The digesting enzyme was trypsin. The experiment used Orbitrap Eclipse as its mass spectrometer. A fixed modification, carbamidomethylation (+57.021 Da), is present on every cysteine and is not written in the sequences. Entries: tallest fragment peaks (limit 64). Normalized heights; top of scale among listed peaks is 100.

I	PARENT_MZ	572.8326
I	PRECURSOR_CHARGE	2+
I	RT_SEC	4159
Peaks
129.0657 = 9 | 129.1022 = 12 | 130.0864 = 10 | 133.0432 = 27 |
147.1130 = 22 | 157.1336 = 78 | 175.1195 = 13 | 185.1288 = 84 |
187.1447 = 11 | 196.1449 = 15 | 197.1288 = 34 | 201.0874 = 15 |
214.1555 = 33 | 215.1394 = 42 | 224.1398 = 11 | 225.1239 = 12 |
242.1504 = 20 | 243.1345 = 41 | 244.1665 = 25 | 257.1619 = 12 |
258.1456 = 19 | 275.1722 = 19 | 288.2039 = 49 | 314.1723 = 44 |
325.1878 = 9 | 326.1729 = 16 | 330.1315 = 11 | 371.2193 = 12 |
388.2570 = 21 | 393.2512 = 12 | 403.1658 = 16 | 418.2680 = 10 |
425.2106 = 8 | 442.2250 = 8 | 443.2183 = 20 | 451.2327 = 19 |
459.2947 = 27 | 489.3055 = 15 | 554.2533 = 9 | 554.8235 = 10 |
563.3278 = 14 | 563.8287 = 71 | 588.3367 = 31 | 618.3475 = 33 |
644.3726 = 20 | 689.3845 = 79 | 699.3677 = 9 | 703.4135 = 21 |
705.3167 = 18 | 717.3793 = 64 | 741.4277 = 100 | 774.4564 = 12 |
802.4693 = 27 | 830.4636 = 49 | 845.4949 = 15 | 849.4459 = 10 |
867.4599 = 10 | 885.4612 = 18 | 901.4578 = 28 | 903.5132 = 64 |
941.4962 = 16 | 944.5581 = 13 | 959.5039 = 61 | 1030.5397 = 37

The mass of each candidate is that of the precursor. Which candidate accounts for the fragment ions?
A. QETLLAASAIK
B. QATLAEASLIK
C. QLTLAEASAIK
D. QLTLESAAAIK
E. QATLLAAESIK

Option C: QLTLAEASAIK. Count the b and y ions that match: 4 for A, 2 for B, 9 for C, 6 for D and 3 for E.

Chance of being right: 99%
Labelled peaks:
* 689.38 = y7
* 563.83 = precursor-H2O++
* 903.51 = y9
* 618.35 = y6
* 214.16 = a2
* 802.47 = y8
* 147.11 = y1
* 242.15 = b2
* 885.46 = b9
* 326.17 = b3-NH3
* 489.31 = y5
* 129.10 = y1-H2O
* 225.12 = b2-NH3
* 224.14 = b2-H2O
* 867.46 = b9-H2O
* 130.09 = y1-NH3
* 418.27 = y4
* 325.19 = b3-H2O
Another precursor seems to contribute: LAELEEALQK (2+, m/z 572.32): b2 185.13, y2 275.17, b3 314.17, y3 388.26, y4 459.29, y5 588.34, y6 717.38, y7 830.46, y8 959.50, y9 1030.54